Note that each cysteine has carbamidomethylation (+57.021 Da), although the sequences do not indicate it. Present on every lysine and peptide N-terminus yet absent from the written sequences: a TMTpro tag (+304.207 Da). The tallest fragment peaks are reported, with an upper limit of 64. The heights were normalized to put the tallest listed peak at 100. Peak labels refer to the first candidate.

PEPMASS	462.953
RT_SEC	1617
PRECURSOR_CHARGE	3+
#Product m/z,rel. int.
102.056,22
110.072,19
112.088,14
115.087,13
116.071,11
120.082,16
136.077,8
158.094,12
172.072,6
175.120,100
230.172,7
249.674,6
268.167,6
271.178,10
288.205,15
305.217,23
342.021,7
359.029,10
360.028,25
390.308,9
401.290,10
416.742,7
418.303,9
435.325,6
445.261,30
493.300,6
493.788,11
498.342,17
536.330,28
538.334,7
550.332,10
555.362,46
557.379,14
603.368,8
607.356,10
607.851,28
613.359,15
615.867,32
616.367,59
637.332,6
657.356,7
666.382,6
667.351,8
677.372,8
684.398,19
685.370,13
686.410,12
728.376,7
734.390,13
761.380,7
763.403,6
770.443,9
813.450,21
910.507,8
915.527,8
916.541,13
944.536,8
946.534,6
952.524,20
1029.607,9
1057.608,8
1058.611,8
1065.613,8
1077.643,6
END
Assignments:
- y1 +R, 175.120
- y2 +I, 288.205
- y3 +I, 401.290
- y4 +P, 498.342
- y4++, 249.674
- y5 +G, 555.362
- y6 +E, 684.398
- y7 +E, 813.450
- b1 +L, 418.303
- b4++ +REE, 416.742
- b5++ +G, 445.261
- b6++ +P, 493.788
- b7++ +I, 550.332
- y1-NH3, 158.094
- y2-NH3, 271.178
- y5-NH3, 538.334
- y6-H2O, 666.382
- y8-NH3, 952.524
- b2-NH3, 557.379
- b3-NH3, 686.410
- a1, 390.308
- GPI internal, 268.167
- immonium E, 102.056
- immonium R-NH3, 112.088
- tag ion, 305.217
Suggested sequence: LREEGPIIR 0.99
Modified residues: only the fixed ones; Molecular formula: C55[13C]7H108N16[15N]2O17; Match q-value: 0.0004; Organism: Mus musculus; Observed mass: 1385.837 Da

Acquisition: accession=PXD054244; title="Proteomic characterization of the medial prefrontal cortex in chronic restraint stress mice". Organism of origin: Mus musculus. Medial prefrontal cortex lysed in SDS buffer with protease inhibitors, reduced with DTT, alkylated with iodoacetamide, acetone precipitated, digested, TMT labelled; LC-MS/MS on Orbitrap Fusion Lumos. Experimental condition: material: medial prefrontal cortex. The proteins underwent trypsin digestion. Data acquired on Orbitrap Fusion Lumos.